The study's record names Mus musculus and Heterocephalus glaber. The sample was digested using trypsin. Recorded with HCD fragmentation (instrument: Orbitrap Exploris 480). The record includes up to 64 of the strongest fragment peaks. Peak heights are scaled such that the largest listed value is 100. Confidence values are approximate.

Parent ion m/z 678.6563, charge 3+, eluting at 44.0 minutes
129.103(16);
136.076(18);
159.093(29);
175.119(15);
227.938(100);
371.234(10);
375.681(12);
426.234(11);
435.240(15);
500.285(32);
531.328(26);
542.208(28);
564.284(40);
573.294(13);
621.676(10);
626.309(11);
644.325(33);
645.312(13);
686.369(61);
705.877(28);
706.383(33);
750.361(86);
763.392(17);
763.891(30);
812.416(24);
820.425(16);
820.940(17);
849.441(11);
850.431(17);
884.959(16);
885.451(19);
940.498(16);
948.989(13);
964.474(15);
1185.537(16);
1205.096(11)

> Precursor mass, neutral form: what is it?
2032.947 Da, found by subtracting 1.00728 from the m/z and multiplying the difference by 3.

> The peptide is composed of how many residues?
17 residues long.

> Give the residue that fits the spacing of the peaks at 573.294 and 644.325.
Subtraction gives 71.031, which matches the residue mass of alanine (A) (71.037).

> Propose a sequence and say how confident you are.
DSKLEAPAEEDVWEM[+15.9949]LR, probability 99%

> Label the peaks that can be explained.
y5 = 750.361; y5-CH4SO = 686.369; y4 = 564.284; b6 = 644.325; y4-CH4SO = 500.285; Imm-W = 159.093; PAEED internal = 542.208; b8 = 812.416; b11 = 1185.537; y3 = 435.240; y1 = 175.119; y7 = 964.474; b5 = 573.294; y5++ = 375.681; y6 = 849.441; b6-H2O = 626.309; b4-H2O = 426.234

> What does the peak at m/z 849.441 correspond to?
That's y6 at m/z 849.441, in other words the last 6 residues (VWEMLR), charge 1+.

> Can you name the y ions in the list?
y1, y3, y4, y5, y6 and y7.

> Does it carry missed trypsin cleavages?
1, located after K3.